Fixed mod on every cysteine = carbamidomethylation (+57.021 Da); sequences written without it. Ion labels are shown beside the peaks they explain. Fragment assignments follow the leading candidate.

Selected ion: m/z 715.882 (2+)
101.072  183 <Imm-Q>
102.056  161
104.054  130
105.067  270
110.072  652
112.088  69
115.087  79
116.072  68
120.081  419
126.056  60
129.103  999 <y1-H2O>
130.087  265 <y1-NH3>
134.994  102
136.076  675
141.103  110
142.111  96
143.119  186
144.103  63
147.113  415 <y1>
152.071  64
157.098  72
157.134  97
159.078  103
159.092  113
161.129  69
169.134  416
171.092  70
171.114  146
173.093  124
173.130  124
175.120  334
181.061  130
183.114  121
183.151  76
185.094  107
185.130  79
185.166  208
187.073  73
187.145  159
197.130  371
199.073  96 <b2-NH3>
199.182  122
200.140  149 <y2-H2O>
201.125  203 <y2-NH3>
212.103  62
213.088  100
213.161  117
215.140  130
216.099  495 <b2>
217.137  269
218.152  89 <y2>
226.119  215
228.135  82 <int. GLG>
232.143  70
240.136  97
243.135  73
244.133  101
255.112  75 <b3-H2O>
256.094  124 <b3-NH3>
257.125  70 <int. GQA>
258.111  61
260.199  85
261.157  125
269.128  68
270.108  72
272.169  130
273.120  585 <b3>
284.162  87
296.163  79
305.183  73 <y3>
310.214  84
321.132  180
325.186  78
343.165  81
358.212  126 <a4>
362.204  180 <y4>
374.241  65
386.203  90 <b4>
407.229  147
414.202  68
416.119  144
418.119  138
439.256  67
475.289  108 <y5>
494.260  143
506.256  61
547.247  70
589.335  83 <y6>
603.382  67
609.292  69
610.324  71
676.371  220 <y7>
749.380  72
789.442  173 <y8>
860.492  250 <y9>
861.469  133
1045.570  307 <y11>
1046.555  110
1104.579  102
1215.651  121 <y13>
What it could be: {"SQGLGQALSNIGSAK": "90%"}
PTMs: none; Chemical formula: C59H103N19O22; Monoisotopic mass: 1429.7525 Da; Bond coverage: 12 of 14; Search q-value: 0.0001; Source protein: Flagellin (fliC, Q1Q7L3); Protein's organism: Kuenenia stuttgartiensis; Observed mass: 1429.749 Da; Stretches of unproven order: S1-Q2, G5-Q6

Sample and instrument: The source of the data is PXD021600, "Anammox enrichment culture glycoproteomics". Species listed for the study: Candidatus Kuenenia stuttgartensis and Candidatus Brocadia sapporoensis. Digestion: trypsin. Fragmentation: HCD; instrument: Q Exactive.